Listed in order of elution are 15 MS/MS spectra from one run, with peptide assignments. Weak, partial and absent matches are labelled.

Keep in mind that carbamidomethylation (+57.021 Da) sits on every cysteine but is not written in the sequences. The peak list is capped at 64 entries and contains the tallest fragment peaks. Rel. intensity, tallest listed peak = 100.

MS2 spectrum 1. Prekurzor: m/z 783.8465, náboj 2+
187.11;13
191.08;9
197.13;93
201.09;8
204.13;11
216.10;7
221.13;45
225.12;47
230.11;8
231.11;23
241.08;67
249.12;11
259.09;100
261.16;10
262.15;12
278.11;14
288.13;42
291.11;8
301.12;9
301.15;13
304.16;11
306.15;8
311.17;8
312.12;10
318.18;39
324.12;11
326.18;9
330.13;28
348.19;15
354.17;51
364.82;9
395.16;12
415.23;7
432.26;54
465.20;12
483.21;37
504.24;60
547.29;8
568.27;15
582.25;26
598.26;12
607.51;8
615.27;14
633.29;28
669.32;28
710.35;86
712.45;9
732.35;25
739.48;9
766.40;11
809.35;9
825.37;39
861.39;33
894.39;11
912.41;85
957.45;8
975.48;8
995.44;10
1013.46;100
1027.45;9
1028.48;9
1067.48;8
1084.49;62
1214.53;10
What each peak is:
- 432.26: y(3)
- 547.29: y(4)
- 710.35: y(5)
- 825.37: y(6)
- 912.41: y(7)
- 1013.46: y(8)
- 1084.49: y(9)
- 225.12: b(2)
- 354.17: b(3)
- 483.21: b(4)
- 415.23: y(3)-NH3
- 894.39: y(7)-H2O
- 995.44: y(8)-H2O
- 1067.48: y(9)-NH3
- 598.26: y(10)-H2O^2
- 465.20: b(4)-H2O
- 197.13: a(2)
- 326.18: a(3)
- 201.09: int EA
- 241.08: int EE-H2O
- 259.09: int EE
- 312.12: int EEA-H2O
- 330.13: int EEA
Possible identities:
1) (pyro)-QIEEATSDYDREK, 90%
Precursor mass error: -3.9 ppm | Share of listed intensity explained: 59%
Probably co-isolated: FTGANTLEVEGENGK, charge 2, m/z 783.38; its peaks: y(2) 204.13, b(2) 249.12, b(3) 306.15, y(3) 318.18, y(5) 504.24, y(6) 633.29, y(7) 732.35, y(8) 861.39

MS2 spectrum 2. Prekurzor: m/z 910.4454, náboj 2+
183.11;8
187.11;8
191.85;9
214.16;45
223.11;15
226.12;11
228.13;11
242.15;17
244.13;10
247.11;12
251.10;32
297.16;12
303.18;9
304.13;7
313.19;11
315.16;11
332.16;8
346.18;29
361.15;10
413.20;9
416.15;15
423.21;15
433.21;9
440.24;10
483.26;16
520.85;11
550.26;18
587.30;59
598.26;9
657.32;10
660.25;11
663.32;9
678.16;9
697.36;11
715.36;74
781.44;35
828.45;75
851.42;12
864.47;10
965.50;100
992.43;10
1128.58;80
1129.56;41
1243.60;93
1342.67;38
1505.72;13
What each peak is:
- 303.18: y(2)
- 440.24: y(3)
- 587.30: y(4)
- 715.36: y(5)
- 828.45: y(6)
- 965.50: y(7)
- 483.26: y(7)^2
- 1128.58: y(8)
- 1243.60: y(9)
- 1342.67: y(10)
- 1505.72: y(11)
- 228.13: b(3)
- 315.16: b(4)
- 992.43: b(9)
- 423.21: y(3)-NH3
- 663.32: y(10)-NH3^2
- 297.16: b(4)-H2O
- 187.11: int VS
- 214.16: int IQ-CO
- 223.11: int SY-CO
- 226.12: int GVS-H2O
- 242.15: int IQ
- 244.13: int GVS
- 251.10: int SY
- 413.20: int QFH
- 416.15: int DYH
Possible identities:
1) AGVSYVDYHIQFHQR, 50%
2) AGVSYVDYHLQFHQR, 50%

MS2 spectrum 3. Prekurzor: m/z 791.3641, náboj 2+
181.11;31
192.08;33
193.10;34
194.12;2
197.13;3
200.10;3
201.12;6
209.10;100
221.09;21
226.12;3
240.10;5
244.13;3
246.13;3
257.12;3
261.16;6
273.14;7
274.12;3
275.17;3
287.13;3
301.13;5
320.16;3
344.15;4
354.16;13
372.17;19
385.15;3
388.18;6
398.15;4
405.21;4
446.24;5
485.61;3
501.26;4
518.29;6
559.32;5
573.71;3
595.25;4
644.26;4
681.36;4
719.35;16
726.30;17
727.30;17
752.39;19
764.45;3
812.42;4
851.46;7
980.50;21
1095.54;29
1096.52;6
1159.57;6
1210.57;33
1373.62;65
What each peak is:
- 405.21: y(3)
- 518.29: y(4)
- 681.36: y(5)
- 752.39: y(6)
- 851.46: y(7)
- 980.50: y(8)
- 1095.54: y(9)
- 1210.57: y(10)
- 1373.62: y(11)
- 209.10: b(2)
- 372.17: b(3)
- 287.13: y(2)-NH3
- 388.18: y(3)-NH3
- 501.26: y(4)-NH3
- 354.16: b(3)-H2O
- 181.11: a(2)
Possible identities:
1) AHYDDEVAYITER, 99%
Precursor mass error: +1.9 ppm | Share of listed intensity explained: 59%

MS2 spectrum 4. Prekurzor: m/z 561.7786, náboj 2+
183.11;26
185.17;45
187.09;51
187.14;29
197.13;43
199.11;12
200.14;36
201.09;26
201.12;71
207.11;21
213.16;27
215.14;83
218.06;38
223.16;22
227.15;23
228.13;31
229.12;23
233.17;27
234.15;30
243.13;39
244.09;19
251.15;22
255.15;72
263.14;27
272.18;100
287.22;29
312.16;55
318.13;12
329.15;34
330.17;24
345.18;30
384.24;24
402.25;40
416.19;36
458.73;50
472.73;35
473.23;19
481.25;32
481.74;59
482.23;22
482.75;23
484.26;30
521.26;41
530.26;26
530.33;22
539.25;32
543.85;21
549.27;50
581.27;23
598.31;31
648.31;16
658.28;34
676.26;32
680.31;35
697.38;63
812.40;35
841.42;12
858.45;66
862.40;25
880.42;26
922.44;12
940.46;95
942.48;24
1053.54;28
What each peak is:
- 234.15: y(2)
- 549.27: y(4)
- 680.31: y(5)
- 880.42: y(7)
- 243.13: b(2)
- 345.18: y(3)-H2O
- 215.14: a(2)
Possible identities:
1) LETVMWESK, 90%
Precursor mass error: -0.0 ppm | Share of listed intensity explained: 13%

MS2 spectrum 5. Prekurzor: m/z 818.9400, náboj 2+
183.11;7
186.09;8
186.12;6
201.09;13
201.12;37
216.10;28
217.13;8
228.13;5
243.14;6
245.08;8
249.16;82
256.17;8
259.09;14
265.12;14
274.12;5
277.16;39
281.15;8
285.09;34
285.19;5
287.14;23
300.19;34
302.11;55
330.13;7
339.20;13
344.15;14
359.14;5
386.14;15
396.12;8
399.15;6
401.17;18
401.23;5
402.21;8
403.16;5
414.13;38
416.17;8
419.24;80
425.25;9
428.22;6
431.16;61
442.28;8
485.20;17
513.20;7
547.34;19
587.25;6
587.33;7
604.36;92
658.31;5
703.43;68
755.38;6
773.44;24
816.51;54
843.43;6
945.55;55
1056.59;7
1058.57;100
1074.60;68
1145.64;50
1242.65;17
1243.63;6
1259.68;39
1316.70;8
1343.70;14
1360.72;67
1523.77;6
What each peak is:
- 419.24: y(3)
- 547.34: y(4)
- 604.36: y(5)
- 703.43: y(6)
- 816.51: y(7)
- 945.55: y(8)
- 1074.60: y(9)
- 1145.64: y(10)
- 1259.68: y(11)
- 1360.72: y(12)
- 277.16: b(2)
- 402.21: y(3)-NH3
- 587.33: y(5)-NH3
- 1056.59: y(9)-H2O
- 1242.65: y(11)-NH3
- 1343.70: y(12)-NH3
- 249.16: a(2)
- 186.09: int NA
- 186.12: int GK
- 201.09: int AE
- 216.10: int TN
- 243.14: int EL
- 259.09: int EE
- 265.12: int YT
- 285.19: int VGK
- 287.14: int TNA
- 330.13: int AEE
Possible identities:
1) IYTNAEELVGKPFR, 99%
Precursor mass error: +2.1 ppm | Share of listed intensity explained: 59%

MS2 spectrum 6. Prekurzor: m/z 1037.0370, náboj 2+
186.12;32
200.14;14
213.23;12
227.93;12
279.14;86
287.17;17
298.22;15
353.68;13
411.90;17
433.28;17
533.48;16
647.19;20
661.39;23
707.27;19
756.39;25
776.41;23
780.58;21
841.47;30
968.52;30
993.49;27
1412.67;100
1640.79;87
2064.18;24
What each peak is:
- 433.28: y(4)
- 661.39: y(6)
- 776.41: y(7)
- 756.39: b(6)
- 968.52: b(8)
- 1412.67: b(12)
- 1640.79: b(14)
- 186.12: int GK
- 287.17: int TGK
Possible identities:
1) RENGLWIVEAEDIDTGKK, 90%
Precursor mass error: +2.7 ppm | Share of listed intensity explained: 52%

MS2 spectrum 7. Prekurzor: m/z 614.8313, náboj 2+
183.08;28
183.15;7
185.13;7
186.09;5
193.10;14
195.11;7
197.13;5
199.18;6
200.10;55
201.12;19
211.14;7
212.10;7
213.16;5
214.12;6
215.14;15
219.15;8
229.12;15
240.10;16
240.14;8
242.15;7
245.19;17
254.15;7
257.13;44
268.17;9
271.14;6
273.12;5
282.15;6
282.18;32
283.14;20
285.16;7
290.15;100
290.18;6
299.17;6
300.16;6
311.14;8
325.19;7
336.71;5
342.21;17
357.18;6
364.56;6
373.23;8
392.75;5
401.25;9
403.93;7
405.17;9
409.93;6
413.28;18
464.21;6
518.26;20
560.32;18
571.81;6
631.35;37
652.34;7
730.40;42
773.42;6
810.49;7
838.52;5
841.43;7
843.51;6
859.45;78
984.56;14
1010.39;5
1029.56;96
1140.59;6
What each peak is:
- 290.15: y(2)
- 405.17: y(3)
- 518.26: y(4)
- 631.35: y(5)
- 730.40: y(6)
- 859.45: y(7)
- 1029.56: y(9)
- 200.10: b(2)
- 257.13: b(3)
- 273.12: y(2)-NH3
- 1140.59: y(10)-NH3
- 183.08: b(2)-NH3
- 240.10: b(3)-NH3
- 186.09: int QG
- 201.12: int EV-CO
- 213.16: int VL
- 229.12: int EV
- 299.17: int QGI
- 300.16: int GIE
Possible identities:
1) AQGIEVLLDDR, 99%
Precursor mass error: +1.7 ppm | Share of listed intensity explained: 60%

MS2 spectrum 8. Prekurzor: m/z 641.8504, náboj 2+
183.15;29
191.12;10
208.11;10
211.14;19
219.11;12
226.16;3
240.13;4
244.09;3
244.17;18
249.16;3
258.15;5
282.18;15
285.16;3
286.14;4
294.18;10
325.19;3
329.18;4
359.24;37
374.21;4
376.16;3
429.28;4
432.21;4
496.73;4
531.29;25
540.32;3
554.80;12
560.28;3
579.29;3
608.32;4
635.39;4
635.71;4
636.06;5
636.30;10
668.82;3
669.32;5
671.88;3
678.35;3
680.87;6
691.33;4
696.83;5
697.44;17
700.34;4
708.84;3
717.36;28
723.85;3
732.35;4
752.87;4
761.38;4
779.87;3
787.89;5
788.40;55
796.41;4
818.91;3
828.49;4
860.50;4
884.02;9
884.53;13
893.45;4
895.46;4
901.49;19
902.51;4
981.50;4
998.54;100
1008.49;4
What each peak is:
- 359.24: y(3)
- 531.29: y(5)
- 717.36: y(6)
- 788.40: y(7)
- 901.49: y(8)
- 998.54: y(9)
- 285.16: b(3)
- 700.34: y(6)-NH3
- 981.50: y(9)-NH3
- 554.80: y(10)-H2O^2
- 183.15: int PI-CO
- 211.14: int PI
- 244.09: int GDA
- 282.18: int PIA
- 325.19: int VQP
Possible identities:
1) GVQPIAWGDALR, 99%
Precursor mass error: +2.6 ppm | Share of listed intensity explained: 58%

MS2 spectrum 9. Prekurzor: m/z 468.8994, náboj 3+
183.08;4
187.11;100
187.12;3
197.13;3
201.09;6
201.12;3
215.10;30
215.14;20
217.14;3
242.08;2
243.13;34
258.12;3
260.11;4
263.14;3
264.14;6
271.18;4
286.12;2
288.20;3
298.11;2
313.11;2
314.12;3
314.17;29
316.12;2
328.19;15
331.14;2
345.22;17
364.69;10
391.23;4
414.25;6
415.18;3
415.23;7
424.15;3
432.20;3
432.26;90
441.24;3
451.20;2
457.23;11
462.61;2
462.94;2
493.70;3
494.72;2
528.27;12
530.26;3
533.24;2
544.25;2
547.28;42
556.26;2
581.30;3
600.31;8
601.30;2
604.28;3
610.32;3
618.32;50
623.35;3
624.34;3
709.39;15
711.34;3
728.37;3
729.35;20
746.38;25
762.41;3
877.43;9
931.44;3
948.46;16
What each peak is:
- 288.20: y(2)
- 345.22: y(3)
- 432.26: y(4)
- 547.28: y(5)
- 618.32: y(6)
- 746.38: y(7)
- 877.43: y(8)
- 948.46: y(9)
- 215.10: b(2)
- 328.19: b(3)
- 457.23: b(4)
- 528.27: b(5)
- 271.18: y(2)-NH3
- 414.25: y(4)-H2O
- 415.23: y(4)-NH3
- 530.26: y(5)-NH3
- 600.31: y(6)-H2O
- 601.30: y(6)-NH3
- 728.37: y(7)-H2O
- 729.35: y(7)-NH3
- 364.69: y(7)-H2O^2
- 931.44: y(9)-NH3
- 187.11: a(2)
- 183.08: int EA-H2O
- 201.09: int EA
- 215.14: int LE-CO
- 243.13: int LE
- 260.11: int MQ
- 314.17: int LEA
- 331.14: int AMQ
Possible identities:
1) DVLEAMQADSGIR, 99%
Precursor mass error: +3.5 ppm | Share of listed intensity explained: 85%

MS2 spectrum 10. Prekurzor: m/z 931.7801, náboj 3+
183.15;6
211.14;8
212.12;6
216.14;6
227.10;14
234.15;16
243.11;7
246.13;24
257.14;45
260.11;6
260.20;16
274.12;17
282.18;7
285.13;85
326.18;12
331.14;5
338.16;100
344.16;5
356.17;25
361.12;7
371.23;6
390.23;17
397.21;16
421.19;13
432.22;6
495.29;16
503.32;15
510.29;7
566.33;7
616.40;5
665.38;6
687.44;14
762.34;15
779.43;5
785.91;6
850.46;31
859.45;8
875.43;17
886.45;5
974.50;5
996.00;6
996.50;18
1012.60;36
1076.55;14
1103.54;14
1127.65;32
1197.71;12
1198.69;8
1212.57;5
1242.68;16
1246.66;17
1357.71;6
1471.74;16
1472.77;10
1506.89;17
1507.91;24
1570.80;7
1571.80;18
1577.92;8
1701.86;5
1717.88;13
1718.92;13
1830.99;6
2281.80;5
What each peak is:
- 260.20: y(2)
- 1127.65: y(10)
- 1242.68: y(11)
- 1357.71: y(12)
- 1471.74: y(13)
- 1570.80: y(14)
- 785.91: y(14)^2
- 1717.88: y(15)
- 859.45: y(15)^2
- 1830.99: y(16)
- 996.00: y(17)^2
- 344.16: b(4)
- 371.23: y(3)-H2O
Possible identities:
1) TANGCEAVCIFVNDDGSRPVLEELK, 90%
Precursor mass error: +2.7 ppm | Share of listed intensity explained: 15%

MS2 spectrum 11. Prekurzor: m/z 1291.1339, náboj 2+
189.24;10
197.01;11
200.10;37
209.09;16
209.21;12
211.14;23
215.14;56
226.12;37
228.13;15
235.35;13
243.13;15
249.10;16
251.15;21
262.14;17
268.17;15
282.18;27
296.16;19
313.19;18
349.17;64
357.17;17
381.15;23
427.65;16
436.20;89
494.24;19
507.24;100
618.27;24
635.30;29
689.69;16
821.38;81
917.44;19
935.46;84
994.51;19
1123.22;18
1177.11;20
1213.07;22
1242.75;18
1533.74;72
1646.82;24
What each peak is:
- 262.14: y(2)
- 349.17: y(3)
- 436.20: y(4)
- 507.24: y(5)
- 635.30: y(6)
- 821.38: y(7)
- 1646.82: y(15)
- 243.13: b(2)
- 935.46: b(8)
- 1533.74: b(14)
- 618.27: y(6)-NH3
- 296.16: b(3)-H2O
- 917.44: b(8)-H2O
- 215.14: a(2)
- 200.10: int AQ
- 228.13: int LN
- 251.15: int HI
- 313.19: int LAQ
- 381.15: int DQH
- 494.24: int IDQH
Possible identities:
1) ELAQIDQHIADGELNLWQASSDK, 90%
Precursor mass error: +3.0 ppm | Share of listed intensity explained: 72%

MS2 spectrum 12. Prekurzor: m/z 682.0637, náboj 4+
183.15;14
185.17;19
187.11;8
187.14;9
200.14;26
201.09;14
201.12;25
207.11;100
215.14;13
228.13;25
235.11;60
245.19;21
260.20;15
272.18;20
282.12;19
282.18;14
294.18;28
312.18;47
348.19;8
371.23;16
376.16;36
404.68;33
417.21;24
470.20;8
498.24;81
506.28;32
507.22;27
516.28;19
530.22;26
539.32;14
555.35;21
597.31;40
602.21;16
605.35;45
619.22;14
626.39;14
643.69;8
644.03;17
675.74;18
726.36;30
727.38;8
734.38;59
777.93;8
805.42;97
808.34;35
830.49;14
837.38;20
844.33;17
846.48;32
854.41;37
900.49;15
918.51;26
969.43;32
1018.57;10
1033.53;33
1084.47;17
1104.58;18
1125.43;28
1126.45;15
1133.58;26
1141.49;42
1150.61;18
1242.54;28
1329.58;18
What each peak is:
- 312.18: y(2)
- 498.24: y(4)
- 597.31: y(5)
- 726.36: y(6)
- 854.41: y(7)
- 969.43: y(8)
- 1084.47: y(9)
- 1141.49: y(10)
- 1242.54: y(11)
- 1329.58: y(12)
- 530.22: y(15)^3
- 235.11: b(2)
- 348.19: b(3)
- 837.38: y(7)-NH3
- 417.21: b(4)-H2O
- 516.28: b(5)-H2O
- 207.11: a(2)
- 371.23: int SVIA
Possible identities:
1) SFISVIAGGFGTDGSSTGDDQEVGEHR, 99%
Precursor mass error: -0.2 ppm | Share of listed intensity explained: 38%

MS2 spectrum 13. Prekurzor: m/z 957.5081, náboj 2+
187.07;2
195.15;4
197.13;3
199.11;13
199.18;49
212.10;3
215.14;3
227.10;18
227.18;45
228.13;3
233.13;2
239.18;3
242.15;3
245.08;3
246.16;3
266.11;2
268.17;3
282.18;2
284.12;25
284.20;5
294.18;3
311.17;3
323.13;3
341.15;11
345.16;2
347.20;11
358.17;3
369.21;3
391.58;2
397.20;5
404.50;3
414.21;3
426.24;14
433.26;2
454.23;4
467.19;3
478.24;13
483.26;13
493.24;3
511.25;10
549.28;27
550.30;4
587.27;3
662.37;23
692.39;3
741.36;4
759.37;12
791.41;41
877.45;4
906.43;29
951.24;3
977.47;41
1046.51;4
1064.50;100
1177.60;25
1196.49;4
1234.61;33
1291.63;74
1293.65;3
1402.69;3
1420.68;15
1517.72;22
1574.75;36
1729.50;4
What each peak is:
- 246.16: y(2)
- 347.20: y(3)
- 478.24: y(4)
- 549.28: y(5)
- 662.37: y(6)
- 791.41: y(7)
- 906.43: y(8)
- 977.47: y(9)
- 1064.50: y(10)
- 1177.60: y(11)
- 1234.61: y(12)
- 1291.63: y(13)
- 1420.68: y(14)
- 1517.72: y(15)
- 759.37: y(15)^2
- 1574.75: y(16)
- 227.18: b(2)
- 199.18: a(2)
- 187.07: int EG
- 199.11: int PE-CO
- 227.10: int PE
- 228.13: int GGL
- 245.08: int DE
- 266.11: int GPE-H2O
- 268.17: int IGP
- 284.12: int GPE
- 284.20: int LIG
- 341.15: int GPEG
- 454.23: int PEGGL
Possible identities:
1) LLIGPEGGLSADEIAMTAR, 99%
Precursor mass error: +4.6 ppm | Share of listed intensity explained: 83%

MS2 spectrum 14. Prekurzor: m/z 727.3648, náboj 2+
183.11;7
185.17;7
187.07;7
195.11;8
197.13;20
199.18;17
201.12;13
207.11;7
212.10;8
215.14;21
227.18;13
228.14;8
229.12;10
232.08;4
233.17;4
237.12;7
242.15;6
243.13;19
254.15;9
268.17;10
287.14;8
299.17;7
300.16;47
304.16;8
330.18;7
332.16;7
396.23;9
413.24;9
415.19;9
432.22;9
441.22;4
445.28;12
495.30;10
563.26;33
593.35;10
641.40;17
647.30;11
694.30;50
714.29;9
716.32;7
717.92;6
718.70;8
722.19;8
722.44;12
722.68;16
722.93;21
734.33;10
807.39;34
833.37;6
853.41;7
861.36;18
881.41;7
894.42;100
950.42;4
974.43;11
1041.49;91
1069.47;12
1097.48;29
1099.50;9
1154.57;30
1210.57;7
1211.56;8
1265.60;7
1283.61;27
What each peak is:
- 304.16: y(2)
- 432.22: y(3)
- 563.26: y(4)
- 694.30: y(5)
- 807.39: y(6)
- 894.42: y(7)
- 1041.49: y(8)
- 1154.57: y(9)
- 1283.61: y(10)
- 300.16: b(3)
- 413.24: b(4)
- 287.14: y(2)-NH3
- 415.19: y(3)-NH3
- 1265.60: y(10)-H2O
- 183.11: int SL-H2O
- 201.12: int SL
- 215.14: int EL-CO
- 229.12: int VE
- 243.13: int EL
- 332.16: int SLM
Possible identities:
1) AVELFSLMMQER, 99%
Precursor mass error: +3.1 ppm | Share of listed intensity explained: 55%

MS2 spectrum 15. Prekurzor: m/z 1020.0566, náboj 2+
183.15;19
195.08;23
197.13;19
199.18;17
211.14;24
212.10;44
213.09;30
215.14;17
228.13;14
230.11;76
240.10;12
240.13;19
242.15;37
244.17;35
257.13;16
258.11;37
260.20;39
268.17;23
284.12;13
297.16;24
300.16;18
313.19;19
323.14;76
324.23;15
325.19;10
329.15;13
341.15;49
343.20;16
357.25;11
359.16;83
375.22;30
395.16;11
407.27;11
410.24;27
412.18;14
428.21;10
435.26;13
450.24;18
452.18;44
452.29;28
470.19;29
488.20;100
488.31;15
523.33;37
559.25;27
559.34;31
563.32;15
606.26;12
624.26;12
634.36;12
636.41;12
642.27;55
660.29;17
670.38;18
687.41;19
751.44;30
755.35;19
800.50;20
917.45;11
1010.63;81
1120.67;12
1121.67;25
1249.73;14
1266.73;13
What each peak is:
- 260.20: y(2)
- 375.22: y(3)
- 488.31: y(4)
- 559.34: y(5)
- 687.41: y(6)
- 800.50: y(7)
- 1010.63: y(9)
- 1266.73: y(11)
- 359.16: b(3)
- 488.20: b(4)
- 559.25: b(5)
- 660.29: b(6)
- 670.38: y(6)-NH3
- 1120.67: y(10)-H2O
- 1121.67: y(10)-NH3
- 1249.73: y(11)-NH3
- 213.09: b(2)-H2O
- 341.15: b(3)-H2O
- 470.19: b(4)-H2O
- 642.27: b(6)-H2O
- 755.35: b(7)-H2O
- 183.15: int PL-CO
- 197.13: int TL-H2O
- 211.14: int PL
- 212.10: int TQ-H2O
- 215.14: int TL
- 230.11: int TQ
- 240.10: int QE-H2O
- 242.15: int LQ
- 257.13: int QQ
- 258.11: int QE
- 300.16: int AID
- 313.19: int LQA
- 324.23: int PLL
- 325.19: int TLQ-H2O
- 329.15: int QEA
- 343.20: int TLQ
- 452.29: int QPLL
- 523.33: int PLLQA
- 636.41: int PLLQAI
Possible identities:
1) (ac)-STQEATLQQPLLQAIDLK, 98%
Precursor mass error: +2.0 ppm | Share of listed intensity explained: 71%

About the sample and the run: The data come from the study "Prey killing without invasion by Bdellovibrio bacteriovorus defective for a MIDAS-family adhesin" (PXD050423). Urea denaturation, TCEP reduction, chloroacetamide alkylation, LysC and trypsin digestion, C18 stage-tip desalting; nanoLC (C18, 120 min gradient) on Q Exactive, DDA, HCD. The sample: organism: Escherichia coli prey with Bdellovibrio bacteriovorus predator; strain: B. bacteriovorus HD100 Δbd0875 on E. coli S17-1; material: empty bdelloplasts enriched by Percoll gradient; genotype: predator deletion of bd0875 (MIDAS adhesin). The peptides come from proteins digested with trypsin. Recorded with HCD fragmentation (instrument: Q Exactive).